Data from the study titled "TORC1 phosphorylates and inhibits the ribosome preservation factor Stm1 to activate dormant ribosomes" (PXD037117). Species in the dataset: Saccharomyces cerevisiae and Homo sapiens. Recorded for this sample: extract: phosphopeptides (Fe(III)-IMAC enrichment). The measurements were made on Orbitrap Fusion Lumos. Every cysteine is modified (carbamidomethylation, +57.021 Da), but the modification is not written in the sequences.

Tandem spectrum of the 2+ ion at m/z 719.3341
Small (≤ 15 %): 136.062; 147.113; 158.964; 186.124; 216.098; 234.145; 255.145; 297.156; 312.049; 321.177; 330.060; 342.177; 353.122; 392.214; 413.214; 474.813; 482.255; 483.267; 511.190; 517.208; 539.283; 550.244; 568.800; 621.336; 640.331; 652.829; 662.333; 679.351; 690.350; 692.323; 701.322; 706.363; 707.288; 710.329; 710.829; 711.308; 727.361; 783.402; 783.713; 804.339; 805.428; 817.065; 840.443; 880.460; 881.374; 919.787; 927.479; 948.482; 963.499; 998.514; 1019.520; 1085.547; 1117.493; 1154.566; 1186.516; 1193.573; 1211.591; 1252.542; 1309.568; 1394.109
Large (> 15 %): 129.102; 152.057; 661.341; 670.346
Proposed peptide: KGS[Phospho]SASLSTFASSK [high]
Precursor mass error: -0.8 ppm
Share of listed intensity explained: 61%
Backbone bonds with an ion: 13 of 13
What each peak is:
| m/z | ion |
|---|---|
| 129.102 | y1-H2O |
| 147.113 | y1 |
| 186.124 | b2 |
| 234.145 | y2 |
| 255.145 | b3-H3PO4 |
| 321.177 | y3 |
| 342.177 | b4-H3PO4 |
| 353.122 | b3 |
| 392.214 | y4 |
| 413.214 | b5-H3PO4 |
| 511.190 | b5 |
| 539.283 | y5 |
| 550.244 | b11-H2O^2 |
| 640.331 | y6 |
| 670.346 | parent-H3PO4^2 |
| 710.329 | parent-H2O^2 |
| 710.829 | parent-H2O^2 isotope |
| 711.308 | b7 |
| 727.361 | y7 |
| 840.443 | y8 |
| 881.374 | b9-H2O |
| 927.479 | y9 |
| 948.482 | b10-H3PO4 |
| 998.514 | y10 |
| 1019.520 | b11-H3PO4 |
| 1085.547 | y11 |
| 1117.493 | b11 |
| 1154.566 | y12-H3PO4 |
| 1186.516 | b12-H2O |
| 1193.573 | b13-H3PO4 |
| 1211.591 | y13-H3PO4 |
| 1252.542 | y12 |
| 1309.568 | y13 |